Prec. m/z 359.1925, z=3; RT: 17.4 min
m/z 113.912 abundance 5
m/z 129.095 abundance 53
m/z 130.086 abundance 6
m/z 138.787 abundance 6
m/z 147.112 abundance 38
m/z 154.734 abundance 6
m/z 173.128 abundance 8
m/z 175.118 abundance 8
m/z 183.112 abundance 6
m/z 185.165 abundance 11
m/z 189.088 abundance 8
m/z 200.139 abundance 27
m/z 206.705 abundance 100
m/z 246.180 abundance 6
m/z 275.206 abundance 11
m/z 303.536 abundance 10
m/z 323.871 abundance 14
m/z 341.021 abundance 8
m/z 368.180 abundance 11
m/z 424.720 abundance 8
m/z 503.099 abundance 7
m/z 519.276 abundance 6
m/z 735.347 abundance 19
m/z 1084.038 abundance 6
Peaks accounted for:
- y1+ +K, 147.112
- y2+ +K, 275.206
- y4+ +ED, 519.276
- y6+ +SE, 735.347
- y6++, 368.180
- y7++ +L, 424.720
- y1-NH3+, 130.086
- a2+, 200.139
Proposed sequence: NLLSEEDKK (99%)
Elemental formula: C45H78N12O18; Explained intensity: 32%; Bonds covered: 5 of 8; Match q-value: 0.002; Order not shown by the fragments: N1-L2, S4-E5, E6-D7

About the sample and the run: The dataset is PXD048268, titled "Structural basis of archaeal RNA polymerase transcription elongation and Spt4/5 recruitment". Sample organism: Pyrococcus furiosus. Protein digestion was performed with trypsin. Run on Q Exactive HF.